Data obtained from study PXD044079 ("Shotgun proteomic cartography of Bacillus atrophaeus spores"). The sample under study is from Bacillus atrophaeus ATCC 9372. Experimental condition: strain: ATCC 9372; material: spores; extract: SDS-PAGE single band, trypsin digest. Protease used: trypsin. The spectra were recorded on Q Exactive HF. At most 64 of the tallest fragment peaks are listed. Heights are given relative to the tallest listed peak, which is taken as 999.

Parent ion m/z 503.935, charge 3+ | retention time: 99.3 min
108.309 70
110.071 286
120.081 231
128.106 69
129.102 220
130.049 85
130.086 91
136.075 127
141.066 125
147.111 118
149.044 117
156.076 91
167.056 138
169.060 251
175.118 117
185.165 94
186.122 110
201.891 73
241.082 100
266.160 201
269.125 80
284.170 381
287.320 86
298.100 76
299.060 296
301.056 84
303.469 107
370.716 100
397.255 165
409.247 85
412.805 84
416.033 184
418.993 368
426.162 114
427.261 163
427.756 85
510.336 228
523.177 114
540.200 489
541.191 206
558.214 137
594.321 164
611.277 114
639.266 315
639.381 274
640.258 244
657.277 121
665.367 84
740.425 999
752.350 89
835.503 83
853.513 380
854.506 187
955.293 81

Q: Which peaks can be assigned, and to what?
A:
- imm H, 110.071
- y1-H2O, 129.102
- y1-NH3, 130.086
- y1, 147.111
- b2-NH3, 169.060
- y2-H2O, 266.160
- y2, 284.170
- b3-NH3, 298.100
- y6++, 370.716
- y3, 397.255
- b4-H2O, 426.162
- y7++, 427.261
- y4, 510.336
- b5-H2O, 540.200
- b5-NH3, 541.191
- b5, 558.214
- b6-H2O, 639.266
- y5, 639.381
- b6-NH3, 640.258
- b6, 657.277
- y6, 740.425
- b7-H2O, 752.350
- y7-H2O, 835.503
- y7, 853.513

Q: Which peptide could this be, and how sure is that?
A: QGEENVLTELLHK
Estimated confidence: confident
Other candidates: none

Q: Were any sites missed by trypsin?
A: No missed sites.